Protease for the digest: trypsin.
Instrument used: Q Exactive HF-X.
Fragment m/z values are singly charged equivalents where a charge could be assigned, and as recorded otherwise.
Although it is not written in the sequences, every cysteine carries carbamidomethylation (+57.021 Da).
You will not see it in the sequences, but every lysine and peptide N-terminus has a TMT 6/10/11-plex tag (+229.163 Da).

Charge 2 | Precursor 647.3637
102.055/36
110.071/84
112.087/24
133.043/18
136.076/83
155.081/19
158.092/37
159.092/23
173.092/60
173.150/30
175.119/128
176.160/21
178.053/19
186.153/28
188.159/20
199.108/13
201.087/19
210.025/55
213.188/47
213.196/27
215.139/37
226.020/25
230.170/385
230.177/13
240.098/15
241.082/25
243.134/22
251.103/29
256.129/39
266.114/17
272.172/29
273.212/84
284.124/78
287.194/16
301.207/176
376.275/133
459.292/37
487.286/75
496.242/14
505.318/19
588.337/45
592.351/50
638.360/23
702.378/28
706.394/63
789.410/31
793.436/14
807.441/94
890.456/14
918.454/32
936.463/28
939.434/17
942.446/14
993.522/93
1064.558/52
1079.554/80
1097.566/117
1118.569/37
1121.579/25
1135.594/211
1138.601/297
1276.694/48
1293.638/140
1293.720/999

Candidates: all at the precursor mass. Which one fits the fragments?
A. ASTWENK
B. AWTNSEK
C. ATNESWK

The answer is B. Matching the b and y ions to the spectrum gives 4 for A, 12 for B and 4 for C.

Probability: 0.99
Ion assignments: 1293.720 -> prec+, 230.170 -> intact tag, 301.207 -> b1+, 376.275 -> y1+, 807.441 -> y5+, 993.522 -> y6+, 273.212 -> a1+, 487.286 -> b2+, 706.394 -> y4+, 592.351 -> y3+, 588.337 -> b3+, 459.292 -> a2+, 102.055 -> Imm-E, 918.454 -> b6+, 789.410 -> b5+, 702.378 -> b4+, 159.092 -> Imm-W, 638.360 -> prec-H2O++, 505.318 -> y2+, 890.456 -> a6+